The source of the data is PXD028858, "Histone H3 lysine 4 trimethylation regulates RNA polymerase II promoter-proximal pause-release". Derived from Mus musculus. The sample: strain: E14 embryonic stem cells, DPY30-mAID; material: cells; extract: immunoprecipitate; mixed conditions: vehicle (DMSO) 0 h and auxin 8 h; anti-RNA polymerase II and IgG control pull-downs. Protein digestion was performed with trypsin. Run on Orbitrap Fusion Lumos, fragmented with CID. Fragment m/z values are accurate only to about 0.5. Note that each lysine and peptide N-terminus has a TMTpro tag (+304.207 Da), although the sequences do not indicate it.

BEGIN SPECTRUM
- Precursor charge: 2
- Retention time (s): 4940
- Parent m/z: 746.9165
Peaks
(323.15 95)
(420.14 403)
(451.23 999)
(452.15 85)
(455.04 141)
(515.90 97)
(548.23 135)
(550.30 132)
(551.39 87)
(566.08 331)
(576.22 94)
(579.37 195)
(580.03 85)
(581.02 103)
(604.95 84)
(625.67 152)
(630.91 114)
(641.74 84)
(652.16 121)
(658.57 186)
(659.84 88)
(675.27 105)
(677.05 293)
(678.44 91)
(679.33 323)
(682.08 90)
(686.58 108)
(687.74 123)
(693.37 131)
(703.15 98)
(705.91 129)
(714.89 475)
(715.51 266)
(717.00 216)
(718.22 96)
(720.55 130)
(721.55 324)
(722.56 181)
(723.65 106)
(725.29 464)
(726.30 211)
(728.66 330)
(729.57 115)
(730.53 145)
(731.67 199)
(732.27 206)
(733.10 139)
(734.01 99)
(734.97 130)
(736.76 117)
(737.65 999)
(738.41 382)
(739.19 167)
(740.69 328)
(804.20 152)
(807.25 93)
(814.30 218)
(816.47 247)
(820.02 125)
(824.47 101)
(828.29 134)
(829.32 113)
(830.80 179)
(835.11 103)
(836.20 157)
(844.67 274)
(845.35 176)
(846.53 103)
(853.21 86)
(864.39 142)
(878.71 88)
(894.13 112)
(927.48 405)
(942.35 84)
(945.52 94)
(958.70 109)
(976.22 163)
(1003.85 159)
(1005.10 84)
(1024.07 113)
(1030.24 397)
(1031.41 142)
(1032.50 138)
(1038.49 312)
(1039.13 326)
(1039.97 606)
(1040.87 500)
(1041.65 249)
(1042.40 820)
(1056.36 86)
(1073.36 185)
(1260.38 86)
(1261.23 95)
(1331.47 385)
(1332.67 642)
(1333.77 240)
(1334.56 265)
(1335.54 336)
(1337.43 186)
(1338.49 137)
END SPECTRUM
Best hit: DQEHLDK
Probability: 99%
Elemental formula: C52[13C]14H107N13[15N]4O21 | Calculated mass: 1491.8179 Da | Precursor mass error: +0.4 ppm | Explained intensity: 25% | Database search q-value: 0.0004 | Protein: p53 and DNA damage-regulated protein 1 (Pdrg1, P59048) | Organism: Mus musculus | Order taken from the database: none
Fragment assignments: y1+ 451.23, y2+ 566.08, y3+ 679.33, y4+ 816.47, y5+ 945.52, y6+ 1073.36, b1+ 420.14, b2+ 548.23, b4+ 814.30, b5+ 927.48, b6+ 1042.40, p-H2O++ 737.65, y1+ iso1 452.15